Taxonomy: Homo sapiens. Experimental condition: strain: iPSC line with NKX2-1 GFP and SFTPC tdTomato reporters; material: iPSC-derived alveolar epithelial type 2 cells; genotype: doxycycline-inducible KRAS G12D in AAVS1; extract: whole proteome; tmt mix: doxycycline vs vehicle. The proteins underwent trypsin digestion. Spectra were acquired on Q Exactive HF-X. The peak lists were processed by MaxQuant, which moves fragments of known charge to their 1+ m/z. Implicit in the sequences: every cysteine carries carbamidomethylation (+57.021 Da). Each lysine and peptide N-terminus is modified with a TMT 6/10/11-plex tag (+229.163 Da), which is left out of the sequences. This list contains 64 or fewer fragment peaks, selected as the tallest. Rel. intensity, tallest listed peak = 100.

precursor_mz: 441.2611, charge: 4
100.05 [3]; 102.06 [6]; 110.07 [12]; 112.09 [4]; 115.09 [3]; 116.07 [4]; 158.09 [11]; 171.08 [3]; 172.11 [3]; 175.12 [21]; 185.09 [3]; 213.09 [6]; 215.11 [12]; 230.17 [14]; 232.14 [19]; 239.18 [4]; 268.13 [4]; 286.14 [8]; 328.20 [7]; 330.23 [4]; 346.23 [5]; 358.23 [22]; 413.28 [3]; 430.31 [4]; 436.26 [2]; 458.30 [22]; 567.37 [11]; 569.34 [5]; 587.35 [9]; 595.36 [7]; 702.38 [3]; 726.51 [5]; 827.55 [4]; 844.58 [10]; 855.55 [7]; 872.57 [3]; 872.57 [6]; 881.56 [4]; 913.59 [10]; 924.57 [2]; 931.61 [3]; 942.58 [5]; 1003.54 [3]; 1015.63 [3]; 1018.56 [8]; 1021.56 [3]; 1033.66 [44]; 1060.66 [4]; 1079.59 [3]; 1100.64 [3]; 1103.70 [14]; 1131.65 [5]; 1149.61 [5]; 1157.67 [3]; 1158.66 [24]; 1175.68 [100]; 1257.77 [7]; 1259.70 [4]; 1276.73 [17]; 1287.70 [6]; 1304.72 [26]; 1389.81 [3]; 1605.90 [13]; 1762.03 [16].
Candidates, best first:
1. RKESTDEILGR 0.99
Modified residues: only the fixed ones
Formula: C69[13C]8H134N20[15N]2O24
Precursor mass error: +0.1 ppm
Matched intensity: 58%
Backbone bonds with an ion: 6 of 10
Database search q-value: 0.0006
Protein's organism: Homo sapiens
Precursor neutral mass: 1761.015 Da
Matched peaks:
ion	m/z
imm. E	102.06
imm. R-NH3	112.09
y1-NH3	158.09
y1	175.12
y2-NH3	215.11
whole tag	230.17
y2	232.14
y3-NH3	328.20
y4	458.30
y5-H2O	569.34
y5	587.35
y6	702.38
b2-NH3	726.51
a3	844.58
b3-NH3	855.55
b3	872.57
b4-NH3	942.58
b5	1060.66
b6-H2O	1157.67
b6-NH3	1158.66
b6	1175.68
a7	1276.73
b7-NH3	1287.70
b7	1304.72
precursor	1762.03